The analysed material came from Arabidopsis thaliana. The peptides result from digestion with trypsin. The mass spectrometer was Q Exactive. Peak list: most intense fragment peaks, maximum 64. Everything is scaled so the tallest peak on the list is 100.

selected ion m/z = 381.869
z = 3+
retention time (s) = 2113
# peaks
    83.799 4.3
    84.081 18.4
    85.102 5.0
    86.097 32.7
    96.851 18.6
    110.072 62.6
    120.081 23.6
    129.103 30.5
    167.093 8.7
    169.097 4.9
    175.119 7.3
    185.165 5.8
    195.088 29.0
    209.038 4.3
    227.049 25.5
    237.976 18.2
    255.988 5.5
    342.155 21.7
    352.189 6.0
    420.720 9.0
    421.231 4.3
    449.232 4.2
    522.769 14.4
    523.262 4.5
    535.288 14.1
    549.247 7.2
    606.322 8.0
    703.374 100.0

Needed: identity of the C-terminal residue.
The residue is arginine (R).

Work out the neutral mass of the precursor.
M = (m/z − 1.00728) × 3 = 1142.585 Da.

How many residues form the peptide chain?
11 residues long.

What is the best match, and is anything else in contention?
{"VFGHPASTATR": "very high, 99%"}

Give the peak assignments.
y7 at 703.374; imm(H) at 110.072; int. GH at 195.088; imm(F) at 120.081; int. FGH at 342.155; y10++ at 522.769; y5 at 535.288; y8++ at 420.720; int. GH-CO at 167.093; y6 at 606.322; y1 at 175.119; y7++ at 352.189; int. PA at 169.097; y9++ at 449.232

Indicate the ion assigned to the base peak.
Identity of m/z 703.374: y7 - the last 7 residues (PASTATR), charge 1+.

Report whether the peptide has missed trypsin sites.
Zero.

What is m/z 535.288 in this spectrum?
The identity of the m/z 535.288 peak is y5: the last 5 residues (STATR), charge 1+.